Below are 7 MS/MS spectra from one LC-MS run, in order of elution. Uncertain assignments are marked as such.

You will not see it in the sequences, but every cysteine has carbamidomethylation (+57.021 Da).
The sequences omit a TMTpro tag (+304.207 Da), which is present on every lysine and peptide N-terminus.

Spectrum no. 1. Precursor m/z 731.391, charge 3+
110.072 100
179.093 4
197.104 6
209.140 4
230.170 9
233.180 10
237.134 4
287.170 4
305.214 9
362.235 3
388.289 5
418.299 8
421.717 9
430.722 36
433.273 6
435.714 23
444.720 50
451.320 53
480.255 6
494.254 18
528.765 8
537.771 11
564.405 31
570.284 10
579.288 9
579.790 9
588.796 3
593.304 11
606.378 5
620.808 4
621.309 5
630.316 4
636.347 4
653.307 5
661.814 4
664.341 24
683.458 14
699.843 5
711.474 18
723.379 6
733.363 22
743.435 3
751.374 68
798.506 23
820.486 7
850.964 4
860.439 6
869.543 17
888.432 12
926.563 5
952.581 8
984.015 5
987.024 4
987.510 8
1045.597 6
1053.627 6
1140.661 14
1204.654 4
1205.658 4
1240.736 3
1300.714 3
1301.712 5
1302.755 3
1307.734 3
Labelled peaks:
y1 451.320
y2 564.405
y3 711.474
y4 798.506
y5 869.543
y8 1204.654
b1 362.235
b2 433.273
b3 593.304
b4 664.341
b5 751.374
b6 888.432
b6²⁺ 444.720
b7 987.510
b7²⁺ 494.254
b8²⁺ 537.771
b10²⁺ 661.814
y6-CH4SO 952.581
y7-CH4SO 1053.627
y8-CH4SO 1140.661
b5-H2O 733.363
b6-H2O²⁺ 435.714
b8-H2O²⁺ 528.765
b9-H2O²⁺ 579.288
a4 636.347
a5 723.379
a6 860.439
int HV-CO 209.140
int HV 237.134
imm H 110.072
intact tag 305.214
b9-H2O²⁺ M+1 579.790
y8 M+1 1205.658
Top hit: GACASHVSTM[+15.9949]ASFLK as its M+1 isotope [99%]
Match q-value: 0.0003

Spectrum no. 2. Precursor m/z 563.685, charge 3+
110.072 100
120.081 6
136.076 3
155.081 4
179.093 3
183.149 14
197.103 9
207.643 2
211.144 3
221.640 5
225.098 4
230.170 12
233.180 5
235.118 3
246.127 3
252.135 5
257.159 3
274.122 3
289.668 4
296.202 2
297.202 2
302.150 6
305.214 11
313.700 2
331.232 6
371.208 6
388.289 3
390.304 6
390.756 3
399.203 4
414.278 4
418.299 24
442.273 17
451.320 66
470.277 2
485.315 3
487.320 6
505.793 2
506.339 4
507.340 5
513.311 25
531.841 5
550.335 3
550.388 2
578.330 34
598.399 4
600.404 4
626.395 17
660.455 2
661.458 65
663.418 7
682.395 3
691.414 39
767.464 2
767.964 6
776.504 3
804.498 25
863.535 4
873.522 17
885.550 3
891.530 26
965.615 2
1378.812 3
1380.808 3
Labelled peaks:
y1 451.320
y3 661.458
y3²⁺ 331.232
y5 885.550
b1 418.299
b2 578.330
b3 691.414
b4 804.498
b5 891.530
b5-H2O 873.522
b6-H2O²⁺ 505.793
a1 390.304
a2 550.335
a3 663.418
a4 776.504
a5 863.535
int PI-CO 183.149
int SH-CO 197.103
int PI 211.144
int SH 225.098
int HP 235.118
int CI-CO 246.127
int CI 274.122
imm H 110.072
intact tag 305.214
Top hit: ICILSHPIK [99%]
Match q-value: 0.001; Peptide ends: one end was not made by the enzyme

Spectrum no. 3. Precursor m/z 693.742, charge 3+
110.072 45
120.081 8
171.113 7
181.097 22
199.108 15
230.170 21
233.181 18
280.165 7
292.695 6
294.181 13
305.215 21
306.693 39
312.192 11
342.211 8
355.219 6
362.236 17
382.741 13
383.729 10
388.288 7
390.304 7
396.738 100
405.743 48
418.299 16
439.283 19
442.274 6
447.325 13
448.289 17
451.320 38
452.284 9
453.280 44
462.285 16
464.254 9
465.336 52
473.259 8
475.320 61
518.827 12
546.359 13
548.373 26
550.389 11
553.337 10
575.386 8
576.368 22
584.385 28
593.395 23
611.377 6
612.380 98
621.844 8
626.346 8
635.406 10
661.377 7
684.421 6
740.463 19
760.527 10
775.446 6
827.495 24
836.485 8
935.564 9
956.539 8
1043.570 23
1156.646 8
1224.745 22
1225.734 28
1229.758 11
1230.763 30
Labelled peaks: none made
Top hit: no reliable match

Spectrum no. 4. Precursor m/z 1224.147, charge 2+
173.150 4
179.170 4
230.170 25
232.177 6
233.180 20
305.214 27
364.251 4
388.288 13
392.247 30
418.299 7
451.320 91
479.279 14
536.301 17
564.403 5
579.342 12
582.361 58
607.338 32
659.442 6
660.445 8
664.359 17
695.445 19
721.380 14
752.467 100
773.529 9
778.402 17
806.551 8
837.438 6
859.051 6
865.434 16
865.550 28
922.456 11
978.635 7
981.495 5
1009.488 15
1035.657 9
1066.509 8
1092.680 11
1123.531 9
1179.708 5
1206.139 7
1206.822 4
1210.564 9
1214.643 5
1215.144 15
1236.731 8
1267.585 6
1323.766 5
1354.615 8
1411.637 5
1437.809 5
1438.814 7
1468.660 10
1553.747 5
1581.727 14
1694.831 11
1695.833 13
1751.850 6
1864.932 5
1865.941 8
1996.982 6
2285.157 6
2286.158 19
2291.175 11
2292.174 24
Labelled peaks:
y1 451.320
y2 582.361
y3 695.445
y4 752.467
y5 865.550
y6 978.635
y7 1035.657
y8 1092.680
y9 1179.708
y10 1236.731
y11 1323.766
y13 1437.809
b1 392.247
b2 479.279
b3 536.301
b4 607.338
b5 664.359
b6 721.380
b7 778.402
b8 865.434
b9 922.456
b10 1009.488
b11 1066.509
b12 1123.531
b13 1210.564
b14 1267.585
b15 1354.615
b16 1411.637
b17 1468.660
b19 1694.831
b20 1751.850
b21 1864.932
a1 364.251
a4 579.342
a8 837.438
a10 981.495
parent-H2O²⁺ 1214.643
parent-NH3²⁺ 1215.144
intact tag 305.214
y13 M+1 1438.814
b19 M+1 1695.833
b21 M+1 1865.941
Top hit: SSGAGGGSGSGGSGSGGLIGLMK as its M+1 isotope [99%]
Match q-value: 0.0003

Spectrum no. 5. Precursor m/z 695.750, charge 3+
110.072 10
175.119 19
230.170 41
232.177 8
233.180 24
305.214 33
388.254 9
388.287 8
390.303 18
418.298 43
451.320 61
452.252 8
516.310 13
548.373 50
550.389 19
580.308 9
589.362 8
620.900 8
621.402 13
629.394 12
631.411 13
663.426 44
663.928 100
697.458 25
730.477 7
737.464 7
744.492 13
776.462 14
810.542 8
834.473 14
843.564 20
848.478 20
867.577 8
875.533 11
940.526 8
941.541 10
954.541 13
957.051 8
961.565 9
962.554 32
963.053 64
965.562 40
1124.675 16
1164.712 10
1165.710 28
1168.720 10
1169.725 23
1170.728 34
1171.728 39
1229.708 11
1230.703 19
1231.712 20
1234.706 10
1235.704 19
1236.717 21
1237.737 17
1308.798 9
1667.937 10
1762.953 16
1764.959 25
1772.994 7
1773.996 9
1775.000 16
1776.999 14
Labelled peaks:
y1 175.119
y4 867.577
y6 1124.675
y8 1308.798
y12 1667.937
y12²⁺ 834.473
b1 418.298
b3 589.362
b6 848.478
b7 961.565
y3-NH3 737.464
a1 390.303
intact tag 305.214
Top hit: IGNSTAIQELFKR [99%]
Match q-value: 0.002; Peptide ends: one end was not made by the enzyme

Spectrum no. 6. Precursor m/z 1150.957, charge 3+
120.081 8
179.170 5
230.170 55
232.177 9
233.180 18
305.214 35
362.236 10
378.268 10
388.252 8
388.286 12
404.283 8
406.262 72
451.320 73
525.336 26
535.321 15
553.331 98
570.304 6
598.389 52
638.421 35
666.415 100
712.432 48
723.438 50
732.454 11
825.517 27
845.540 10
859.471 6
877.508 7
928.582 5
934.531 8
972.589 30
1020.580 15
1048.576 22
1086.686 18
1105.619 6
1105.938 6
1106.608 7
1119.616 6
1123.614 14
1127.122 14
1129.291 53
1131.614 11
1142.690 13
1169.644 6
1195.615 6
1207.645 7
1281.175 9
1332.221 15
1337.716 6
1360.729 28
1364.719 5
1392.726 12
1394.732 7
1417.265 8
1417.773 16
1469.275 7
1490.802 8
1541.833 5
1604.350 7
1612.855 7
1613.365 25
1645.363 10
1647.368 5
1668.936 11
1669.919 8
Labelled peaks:
y1 451.320
y2 598.389
y3 712.432
y4 825.517
y5 972.589
y7 1142.690
y12 1668.936
y23²⁺ 1392.726
b1 406.262
b2 553.331
b3 666.415
b4 723.438
b6 877.508
b7 934.531
b8 1048.576
b9 1195.615
y17-NH3²⁺ 1119.616
y23-CH4SO²⁺ 1360.729
b2-H2O 535.321
b9-CH4SO 1131.614
a1 378.268
a2 525.336
a3 638.421
a8 1020.580
parent-CH4SO³⁺ 1129.291
imm F 120.081
intact tag 305.214
Top hit: TFIGPGGNM[+15.9949]PGYLRPETAQGIFLNFK as its M+1 isotope [98%]
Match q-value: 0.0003

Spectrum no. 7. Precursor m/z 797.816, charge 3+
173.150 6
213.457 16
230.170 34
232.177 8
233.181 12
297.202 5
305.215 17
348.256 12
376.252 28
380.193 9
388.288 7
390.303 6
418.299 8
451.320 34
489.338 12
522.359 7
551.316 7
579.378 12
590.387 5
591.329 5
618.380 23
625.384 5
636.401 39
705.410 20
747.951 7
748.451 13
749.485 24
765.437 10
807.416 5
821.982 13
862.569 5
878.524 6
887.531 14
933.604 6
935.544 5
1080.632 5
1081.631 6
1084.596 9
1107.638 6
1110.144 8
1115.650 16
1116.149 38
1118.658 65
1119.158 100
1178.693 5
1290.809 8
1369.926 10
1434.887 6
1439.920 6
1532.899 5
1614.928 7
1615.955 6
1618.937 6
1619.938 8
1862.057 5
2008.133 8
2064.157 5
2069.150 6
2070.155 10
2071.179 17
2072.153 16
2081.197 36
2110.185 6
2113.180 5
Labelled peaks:
y1 451.320
y2 522.359
y3 579.378
y4 636.401
y5 749.485
y6 862.569
y7 933.604
y10 1290.809
y14²⁺ 887.531
b1 376.252
b2 489.338
b3 618.380
b4 705.410
b7²⁺ 551.316
b11²⁺ 765.437
b12²⁺ 821.982
b13²⁺ 878.524
b15²⁺ 935.544
b7-NH3 1084.596
b8-NH3²⁺ 591.329
a1 348.256
a3 590.387
intact tag 305.215
Top hit: ALESPE[+14.0157]RPFLAILGGAK [85%] or none of these [15%]
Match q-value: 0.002

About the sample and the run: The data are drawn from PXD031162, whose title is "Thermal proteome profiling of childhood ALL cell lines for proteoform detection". Sample: Homo sapiens. Cells heated 3 min at 8 temperatures (41–63 °C), freeze-thaw lysis, soluble fraction digested with Lys-C/trypsin, TMTpro 16-plex labeled (two cell lines per set), HiRIEF fractionation (pI 3-10), nanoLC C18 on Q Exactive HF, DDA top5 HCD. Recorded for this sample: material: cells; health: childhood B cell precursor acute lymphoblastic leukemia; extract: soluble protein after heat treatment; fraction: 56. Proteolysis was carried out with trypsin. Instrument: Q Exactive HF; fragmentation: HCD.